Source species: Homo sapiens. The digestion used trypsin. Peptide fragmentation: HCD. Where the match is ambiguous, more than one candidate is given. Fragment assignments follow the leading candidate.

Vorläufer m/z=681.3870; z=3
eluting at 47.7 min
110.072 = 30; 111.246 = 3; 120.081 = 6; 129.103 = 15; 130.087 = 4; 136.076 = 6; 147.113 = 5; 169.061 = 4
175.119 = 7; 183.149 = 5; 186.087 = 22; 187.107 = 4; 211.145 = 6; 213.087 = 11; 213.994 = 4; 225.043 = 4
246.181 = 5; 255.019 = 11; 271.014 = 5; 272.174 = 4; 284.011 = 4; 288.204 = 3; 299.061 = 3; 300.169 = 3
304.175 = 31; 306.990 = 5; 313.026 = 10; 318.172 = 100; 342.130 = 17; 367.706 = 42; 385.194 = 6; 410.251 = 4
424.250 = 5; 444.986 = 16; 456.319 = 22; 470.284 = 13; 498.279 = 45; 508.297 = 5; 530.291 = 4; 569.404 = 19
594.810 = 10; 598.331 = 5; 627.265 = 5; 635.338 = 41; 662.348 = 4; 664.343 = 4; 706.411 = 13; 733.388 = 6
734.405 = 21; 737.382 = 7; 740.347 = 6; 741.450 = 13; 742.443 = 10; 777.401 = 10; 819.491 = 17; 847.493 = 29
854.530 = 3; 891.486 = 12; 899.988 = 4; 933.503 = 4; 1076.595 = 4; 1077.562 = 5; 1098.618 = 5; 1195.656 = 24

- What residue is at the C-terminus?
  It is lysine (K).

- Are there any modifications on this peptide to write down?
  No, none.

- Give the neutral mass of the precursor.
  Mass (neutral) 2041.139 Da, computed as (m/z − 1.00728) × 3.

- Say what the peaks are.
  110.072 -> imm H, 129.103 -> y1-H2O, 130.087 -> y1-NH3, 147.113 -> y1, 183.149 -> internal-LP-CO, 211.145 -> internal-LP, 213.087 -> internal-PD, 246.181 -> y2, 318.172 -> b5++, 342.130 -> internal-PDE, 367.706 -> b6++, 385.194 -> b3, 424.250 -> b7++, 456.319 -> y4, 470.284 -> a4, 498.279 -> b4, 530.291 -> b9++, 569.404 -> y5, 594.810 -> b10++, 598.331 -> y11++, 627.265 -> internal-PDELGD, 635.338 -> b5, 706.411 -> a6, 734.405 -> b6, 737.382 -> b13++, 741.450 -> y7, 819.491 -> a7, 847.493 -> b7, 854.530 -> y8, 1195.656 -> y11

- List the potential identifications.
  RNNLHVLPDELGDLPLVK - 0.99

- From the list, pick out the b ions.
  b3, b4, b5, b6, b7, b9, b10 and b13.

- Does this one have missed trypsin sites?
  Yes: after R1 (1 in all).